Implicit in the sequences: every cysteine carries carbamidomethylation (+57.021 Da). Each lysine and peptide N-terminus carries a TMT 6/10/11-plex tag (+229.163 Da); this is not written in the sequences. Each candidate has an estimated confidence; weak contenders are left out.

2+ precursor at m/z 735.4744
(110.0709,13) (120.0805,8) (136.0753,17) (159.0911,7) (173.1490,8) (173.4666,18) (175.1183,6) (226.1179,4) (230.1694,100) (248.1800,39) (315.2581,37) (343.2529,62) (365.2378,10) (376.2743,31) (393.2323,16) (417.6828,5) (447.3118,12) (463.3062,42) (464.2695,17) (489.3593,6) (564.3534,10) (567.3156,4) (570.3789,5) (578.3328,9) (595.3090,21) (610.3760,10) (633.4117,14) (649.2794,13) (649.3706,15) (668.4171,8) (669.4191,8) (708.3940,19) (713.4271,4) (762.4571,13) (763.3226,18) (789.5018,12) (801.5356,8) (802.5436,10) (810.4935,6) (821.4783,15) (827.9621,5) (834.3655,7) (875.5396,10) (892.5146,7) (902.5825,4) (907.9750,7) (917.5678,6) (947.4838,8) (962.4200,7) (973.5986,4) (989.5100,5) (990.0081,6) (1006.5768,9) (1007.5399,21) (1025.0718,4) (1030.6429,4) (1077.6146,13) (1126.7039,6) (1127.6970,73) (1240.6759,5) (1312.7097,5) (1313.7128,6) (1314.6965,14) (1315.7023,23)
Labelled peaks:
| m/z | ion |
|---|---|
| 376.2743 | y1 |
| 463.3062 | y2 |
| 633.4117 | y4 |
| 789.5018 | y6 |
| 902.5825 | y7 |
| 1030.6429 | y9 |
| 1127.6970 | y10 |
| 564.3534 | y10^2 |
| 343.2529 | b1 |
| 315.2581 | a1 |
| 226.1179 | int(PGA) |
| 230.1694 | whole tag |
Candidate: IPGALGVGLSK
Certainty: 0.99
Error: -2.8 ppm | Explained intensity: 42% | Bonds covered: 7 of 10 | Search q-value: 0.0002 | Protein: Serine-type peptidase-like protein (CTHT_0045610, G0S9E9) | Species: Chaetomium thermophilum | Precursor neutral mass: 1468.934 Da | Order taken from the database: G3-A4, G6-V7, G8-L9
Apparently also in the isolation window: YAMLLADSK (2+), giving b2 464.2695, y3 578.3328, b3 595.3090, y4 649.3706, b4 708.3940, y5 762.4571, b5 821.4783, y6 875.5396, b6 892.5146, y7 1006.5768, b7 1007.5399, y8 1077.6146

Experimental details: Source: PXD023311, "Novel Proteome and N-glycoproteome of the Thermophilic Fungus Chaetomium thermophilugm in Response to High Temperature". Organism(s): Thermochaetoides thermophila. Sample conditions: strain: CGMCC 3.17990; material: mycelium; medium: CCM medium; time: 3 days growth; temperature: 30, 50 and 55 °C mixed in one TMT set; fraction: 14. Enzyme: trypsin. Acquisition details: instrument Q Exactive Plus, fragmentation HCD.